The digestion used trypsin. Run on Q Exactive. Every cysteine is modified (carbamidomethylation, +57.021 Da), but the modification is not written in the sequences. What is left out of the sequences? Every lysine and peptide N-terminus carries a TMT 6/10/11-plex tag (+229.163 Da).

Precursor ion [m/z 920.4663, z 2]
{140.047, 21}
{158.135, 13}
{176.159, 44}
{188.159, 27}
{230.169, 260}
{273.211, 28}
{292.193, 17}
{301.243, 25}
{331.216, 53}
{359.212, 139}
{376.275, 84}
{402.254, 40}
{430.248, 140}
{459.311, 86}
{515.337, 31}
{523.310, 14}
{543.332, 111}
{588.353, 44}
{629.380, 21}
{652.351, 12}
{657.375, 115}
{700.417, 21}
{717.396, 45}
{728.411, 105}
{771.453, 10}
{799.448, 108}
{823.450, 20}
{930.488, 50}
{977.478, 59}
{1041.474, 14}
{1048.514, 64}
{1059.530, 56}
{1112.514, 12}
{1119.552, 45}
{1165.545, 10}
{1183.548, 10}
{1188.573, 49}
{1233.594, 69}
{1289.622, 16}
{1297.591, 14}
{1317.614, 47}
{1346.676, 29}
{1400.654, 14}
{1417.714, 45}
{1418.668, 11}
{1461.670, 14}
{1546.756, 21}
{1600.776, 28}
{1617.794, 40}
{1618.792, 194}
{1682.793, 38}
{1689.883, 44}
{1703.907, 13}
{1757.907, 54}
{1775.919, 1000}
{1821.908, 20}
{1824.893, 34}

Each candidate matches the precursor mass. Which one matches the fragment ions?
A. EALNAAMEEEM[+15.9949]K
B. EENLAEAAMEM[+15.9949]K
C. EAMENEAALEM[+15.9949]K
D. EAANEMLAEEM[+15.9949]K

The peptide is EALNAAMEEEM[+15.9949]K (A).

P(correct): 99%
Peak annotations: y1 +K (376.275) | y2 +M[+15.9949] (523.310) | y3 +E (652.351) | y6 +MEE (1041.474) | y7 +A (1112.514) | y8 +A (1183.548) | y9 +N (1297.591) | b1 +E (359.212) | b2 +A (430.248) | b3 +L (543.332) | b4 +N (657.375) | b5 +A (728.411) | b6 +A (799.448) | b7 +M (930.488) | b8 +E (1059.530) | b9 +E (1188.573) | b10 +E (1317.614) | y2-CH4SO (459.311) | y3-CH4SO (588.353) | y4-CH4SO (717.396) | y6-CH4SO (977.478) | y7-CH4SO (1048.514) | y8-CH4SO (1119.552) | y8-H2O (1165.545) | y9-CH4SO (1233.594) | y10-CH4SO (1346.676) | y11-CH4SO (1417.714) | b11-CH4SO (1400.654) | a1 (331.216) | a2 (402.254) | a3 (515.337) | a4 (629.380) | a5 (700.417) | a6 (771.453) | a10 (1289.622) | cleaved tag (230.169)